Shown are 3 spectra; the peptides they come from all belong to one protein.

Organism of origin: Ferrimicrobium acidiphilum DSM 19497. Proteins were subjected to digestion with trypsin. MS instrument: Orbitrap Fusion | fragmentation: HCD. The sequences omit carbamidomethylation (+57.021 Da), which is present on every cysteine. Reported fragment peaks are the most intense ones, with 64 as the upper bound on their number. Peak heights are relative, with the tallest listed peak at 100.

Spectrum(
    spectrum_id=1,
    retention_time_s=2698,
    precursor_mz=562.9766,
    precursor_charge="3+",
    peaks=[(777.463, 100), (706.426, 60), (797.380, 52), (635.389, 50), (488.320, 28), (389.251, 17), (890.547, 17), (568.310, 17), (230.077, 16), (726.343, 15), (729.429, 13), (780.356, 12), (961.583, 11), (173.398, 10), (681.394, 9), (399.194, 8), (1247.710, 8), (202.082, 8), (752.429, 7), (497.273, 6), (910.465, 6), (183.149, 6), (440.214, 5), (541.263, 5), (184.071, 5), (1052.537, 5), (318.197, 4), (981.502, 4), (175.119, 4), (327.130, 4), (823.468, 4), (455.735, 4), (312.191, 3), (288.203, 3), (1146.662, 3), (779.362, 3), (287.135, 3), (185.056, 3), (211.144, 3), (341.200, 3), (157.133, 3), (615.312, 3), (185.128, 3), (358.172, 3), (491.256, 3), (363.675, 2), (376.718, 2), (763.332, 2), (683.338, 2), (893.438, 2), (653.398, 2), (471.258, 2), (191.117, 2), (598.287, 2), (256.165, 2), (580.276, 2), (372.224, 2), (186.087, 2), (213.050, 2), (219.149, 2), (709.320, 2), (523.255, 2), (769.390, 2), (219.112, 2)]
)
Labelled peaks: 157.13 is int AI-CO, 175.12 is y1, 183.15 is int PI-CO, 185.13 is int AI, 186.09 is int GQ, 191.12 is int AF-CO, 202.08 is a2, 211.14 is int PI, 213.05 is b2-NH3, 219.11 is int AF, 230.08 is b2, 256.17 is int AIA, 287.14 is int TGQ, 288.20 is y2, 312.19 is int PIT, 318.20 is y5²⁺, 327.13 is b3, 358.17 is int TGQA, 372.22 is y3-NH3, 389.25 is y3, 440.21 is b4, 488.32 is y4, 497.27 is int PITGQ, 523.26 is b5-H2O, 541.26 is b5, 568.31 is int PITGQA, 580.28 is b6-H2O, 598.29 is b6, 635.39 is y5, 706.43 is y6, 709.32 is b7-NH3, 726.34 is b7, 729.43 is y14²⁺, 777.46 is y7, 779.36 is b8-H2O, 780.36 is b8-NH3, 797.38 is b8, 890.55 is y8, 893.44 is b9-NH3, 910.47 is b9, 961.58 is y9, 981.50 is b10, 1052.54 is b11, 1146.66 is y11, 1247.71 is y12
Best match: NDPITGQAIAAFVTLR, near certain, 99%

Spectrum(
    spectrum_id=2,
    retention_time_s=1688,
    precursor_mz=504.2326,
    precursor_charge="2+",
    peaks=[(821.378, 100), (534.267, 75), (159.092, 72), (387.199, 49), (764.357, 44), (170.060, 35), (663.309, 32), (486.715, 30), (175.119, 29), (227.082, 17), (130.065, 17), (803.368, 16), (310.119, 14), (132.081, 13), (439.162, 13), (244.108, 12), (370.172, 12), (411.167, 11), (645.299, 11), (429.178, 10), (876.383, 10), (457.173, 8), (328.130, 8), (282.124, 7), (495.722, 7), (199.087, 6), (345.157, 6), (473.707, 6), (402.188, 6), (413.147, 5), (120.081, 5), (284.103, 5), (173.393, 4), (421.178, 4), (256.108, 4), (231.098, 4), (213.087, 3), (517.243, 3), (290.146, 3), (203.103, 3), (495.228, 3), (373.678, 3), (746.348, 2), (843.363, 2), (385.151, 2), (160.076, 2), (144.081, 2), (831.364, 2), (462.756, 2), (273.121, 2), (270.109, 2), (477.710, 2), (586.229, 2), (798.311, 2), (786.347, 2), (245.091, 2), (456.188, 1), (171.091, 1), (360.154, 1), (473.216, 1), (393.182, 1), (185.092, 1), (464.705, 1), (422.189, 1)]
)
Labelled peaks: 120.08 is imm F, 159.09 is imm W, 175.12 is y1, 185.09 is int PD-CO, 203.10 is int TE-CO, 213.09 is int PD, 231.10 is int TE, 244.11 is b2, 273.12 is y2-NH3, 290.15 is y2, 345.16 is b3, 360.15 is int FPD, 370.17 is y3-NH3, 373.68 is y6-H2O²⁺, 387.20 is y3, 402.19 is y7-H2O²⁺, 456.19 is b4-H2O, 495.23 is parent-H2O²⁺, 495.72 is parent-NH3²⁺, 517.24 is y4-NH3, 534.27 is y4, 645.30 is y5-H2O, 663.31 is y5, 746.35 is y6-H2O, 764.36 is y6, 803.37 is y7-H2O, 821.38 is y7
Best match: WGTEFPDR, near certain, 99%

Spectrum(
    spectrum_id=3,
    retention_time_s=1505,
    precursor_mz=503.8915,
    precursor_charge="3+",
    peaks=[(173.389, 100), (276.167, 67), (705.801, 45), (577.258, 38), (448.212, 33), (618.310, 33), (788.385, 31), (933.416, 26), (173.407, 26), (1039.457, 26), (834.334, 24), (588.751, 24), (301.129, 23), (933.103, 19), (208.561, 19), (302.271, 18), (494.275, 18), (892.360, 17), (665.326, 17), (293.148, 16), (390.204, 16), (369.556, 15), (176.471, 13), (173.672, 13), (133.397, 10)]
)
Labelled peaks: 276.17 is y2, 301.13 is int YH, 448.21 is y4, 577.26 is y5, 588.75 is y10²⁺, 618.31 is b5, 705.80 is y12²⁺, 892.36 is y8, 933.42 is b8
Best match: VAYHFEGEEGDTR, near certain, 99%

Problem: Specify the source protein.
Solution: Acetate--CoA ligase (acsA2, A0A0D8FRT3).

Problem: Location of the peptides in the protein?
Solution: VAYHFEGEEGDTR (97-109), WGTEFPDR (368-375), NDPITGQAIAAFVTLR (558-573).

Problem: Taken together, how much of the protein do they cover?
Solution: 37 of its 659 residues (6%).